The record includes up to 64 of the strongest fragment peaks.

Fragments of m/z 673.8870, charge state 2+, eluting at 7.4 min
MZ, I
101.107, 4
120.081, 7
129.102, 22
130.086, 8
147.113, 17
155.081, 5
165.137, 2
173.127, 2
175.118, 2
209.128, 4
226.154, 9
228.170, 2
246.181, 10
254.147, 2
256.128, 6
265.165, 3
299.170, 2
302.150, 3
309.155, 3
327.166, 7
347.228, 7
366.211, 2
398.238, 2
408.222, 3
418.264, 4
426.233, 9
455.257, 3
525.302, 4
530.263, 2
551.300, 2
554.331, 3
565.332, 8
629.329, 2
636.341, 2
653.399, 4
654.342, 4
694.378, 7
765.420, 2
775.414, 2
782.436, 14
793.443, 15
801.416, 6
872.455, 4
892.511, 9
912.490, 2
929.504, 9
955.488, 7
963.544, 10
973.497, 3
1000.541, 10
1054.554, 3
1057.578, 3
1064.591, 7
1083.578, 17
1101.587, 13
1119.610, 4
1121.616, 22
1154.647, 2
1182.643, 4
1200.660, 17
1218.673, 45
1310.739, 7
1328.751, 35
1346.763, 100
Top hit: KPGTAVVEFATVK
Certainty: 99%
Mods: none
Error: -0.8 ppm
Share of listed intensity explained: 81%
Cleavages seen: 12 of 12
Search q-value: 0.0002
Measured neutral mass: 1345.759 Da
Residues whose order the peaks leave open: none
Peak assignments:
ion	m/z
a1	101.107
F immonium	120.081
y1-H2O	129.102
y1-NH3	130.086
y1	147.113
PG internal	155.081
b2-NH3	209.128
b2	226.154
y2-H2O	228.170
y2	246.181
PGT internal	256.128
b3-H2O	265.165
PGTA internal	327.166
y3	347.228
b4-H2O	366.211
y4	418.264
PGTAV internal	426.233
b5	455.257
PGTAVV internal	525.302
b11^2	551.300
b6	554.331
y5	565.332
b7	653.399
y6	694.378
b8-NH3	765.420
b8	782.436
y7	793.443
y8	892.511
b9-NH3	912.490
b9	929.504
y9	963.544
b10	1000.541
y10	1064.591
b11-H2O	1083.578
b11	1101.587
y11	1121.616
b12-H2O	1182.643
b12	1200.660
y12	1218.673
p	1346.763

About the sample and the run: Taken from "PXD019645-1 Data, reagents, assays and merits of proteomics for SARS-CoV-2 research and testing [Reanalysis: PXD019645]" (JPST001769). Digestion enzyme: trypsin. What were the spectra measured on? Orbitrap Fusion Lumos.